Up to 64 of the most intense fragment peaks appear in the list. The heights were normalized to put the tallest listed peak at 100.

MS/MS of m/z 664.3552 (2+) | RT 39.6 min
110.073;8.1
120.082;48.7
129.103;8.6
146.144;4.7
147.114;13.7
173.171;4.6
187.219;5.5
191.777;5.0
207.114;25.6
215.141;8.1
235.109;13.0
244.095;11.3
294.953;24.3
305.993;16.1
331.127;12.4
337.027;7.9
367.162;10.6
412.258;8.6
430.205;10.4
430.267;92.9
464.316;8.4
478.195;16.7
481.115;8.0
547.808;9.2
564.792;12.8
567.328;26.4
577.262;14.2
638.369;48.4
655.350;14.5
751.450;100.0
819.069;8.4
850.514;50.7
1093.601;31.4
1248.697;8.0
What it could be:
  FSDQVLAHPSVK	almost certain, 99%
Molecular formula: C60H94N16O18 | Theoretical neutral mass: 1326.6932 Da | Precursor mass error: +2.0 ppm | Share of listed intensity explained: 78% | Bond coverage: 7 of 11 | Protein match: Tuftelin-interacting protein 11 (TFIP11, Q9UBB9) | Species: Homo sapiens | Observed mass: 1326.696 Da | Order taken from the database: F1-S2, D3-Q4, P9-V11
Assigned peaks: 110.073 is imm H, 120.082 is imm F, 129.103 is y1-H2O, 147.114 is y1, 207.114 is a2, 235.109 is b2, 244.095 is int DQ, 331.127 is int SDQ, 412.258 is y4-H2O, 430.267 is y4, 478.195 is b4, 567.328 is y5, 577.262 is b5, 638.369 is y6, 655.350 is p-H2O^2, 751.450 is y7, 850.514 is y8, 1093.601 is y10

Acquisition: Origin (species): Homo sapiens. Method used for fragmentation: HCD.